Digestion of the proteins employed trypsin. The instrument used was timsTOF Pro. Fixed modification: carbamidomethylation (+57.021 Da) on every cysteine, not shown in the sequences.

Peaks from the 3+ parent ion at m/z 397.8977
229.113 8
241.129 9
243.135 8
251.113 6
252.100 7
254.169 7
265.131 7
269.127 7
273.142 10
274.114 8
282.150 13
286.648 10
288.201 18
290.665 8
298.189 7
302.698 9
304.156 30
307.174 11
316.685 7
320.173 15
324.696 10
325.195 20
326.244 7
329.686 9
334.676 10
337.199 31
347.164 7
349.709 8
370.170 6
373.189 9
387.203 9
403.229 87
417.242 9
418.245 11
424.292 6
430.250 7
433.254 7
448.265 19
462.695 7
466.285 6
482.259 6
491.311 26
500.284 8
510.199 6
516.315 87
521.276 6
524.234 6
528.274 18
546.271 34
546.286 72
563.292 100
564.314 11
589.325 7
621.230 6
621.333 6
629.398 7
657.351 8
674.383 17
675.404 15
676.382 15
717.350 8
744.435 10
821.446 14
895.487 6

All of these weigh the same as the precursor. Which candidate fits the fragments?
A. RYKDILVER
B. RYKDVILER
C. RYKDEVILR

(A)
Matched b and y ions by option: 10 for A, 8 for B and 7 for C.

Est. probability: 0.99
Interpreted peaks: 304.156 is y2, 403.229 is y3, 516.315 is y4, 629.398 is y5, 744.435 is y6, 320.173 is b2, 448.265 is b3, 563.292 is b4, 282.150 is b4 2+, 676.382 is b5, 430.250 is b3-H2O, 546.271 is b4-NH3, 273.142 is b4-H2O 2+, 329.686 is b5-H2O 2+, 500.284 is b8-H2O 2+, 326.244 is internal ILV